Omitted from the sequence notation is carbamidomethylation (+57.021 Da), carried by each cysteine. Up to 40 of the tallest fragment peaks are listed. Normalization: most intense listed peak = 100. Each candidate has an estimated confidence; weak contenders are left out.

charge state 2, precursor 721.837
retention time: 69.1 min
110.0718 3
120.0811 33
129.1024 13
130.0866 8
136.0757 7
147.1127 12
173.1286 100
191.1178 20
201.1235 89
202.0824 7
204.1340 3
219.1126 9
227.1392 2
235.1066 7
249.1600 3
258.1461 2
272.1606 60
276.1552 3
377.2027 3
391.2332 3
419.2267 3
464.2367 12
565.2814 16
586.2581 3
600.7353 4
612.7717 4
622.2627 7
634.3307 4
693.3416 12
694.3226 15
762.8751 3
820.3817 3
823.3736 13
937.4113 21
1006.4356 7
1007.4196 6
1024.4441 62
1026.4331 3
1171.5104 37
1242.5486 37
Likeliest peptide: SLAFSNEETSTEK [0.99]
Modified residues: none | Molecular formula: C60H95N15O26 | Bond coverage: 11 of 12 | Source protein: A-kinase anchor protein 13 (AKAP13, Q12802) | Order not shown by the fragments: S1-L2
Interpreted peaks:
  173.1286 a2
  201.1235 b2
  1024.4441 y9
  272.1606 b3
  1242.5486 y11
  1171.5104 y10
  120.0811 Imm-F
  937.4113 y8
  191.1178 internal AF-CO
  565.2814 y5
  694.3226 y6
  129.1024 y1-H2O
  823.3736 y7
  147.1127 y1
  464.2367 y4
  219.1126 internal AF
  130.0866 y1-NH3
  1006.4356 y9-H2O
  235.1066 internal FS
  202.0824 internal SN
  1007.4196 y9-NH3
  612.7717 y11-H2O^2
  419.2267 b4
  586.2581 y10^2
  377.2027 y3
  276.1552 y2
  391.2332 a4
  258.1461 y2-H2O

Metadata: The biological material was derived from Homo sapiens. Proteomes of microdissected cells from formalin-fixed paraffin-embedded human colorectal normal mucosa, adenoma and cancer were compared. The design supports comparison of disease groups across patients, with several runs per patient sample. Sample conditions: material: colorectal tissue, microdissected cells (FFPE); clinical group: adenoma. Acquired with HCD fragmentation.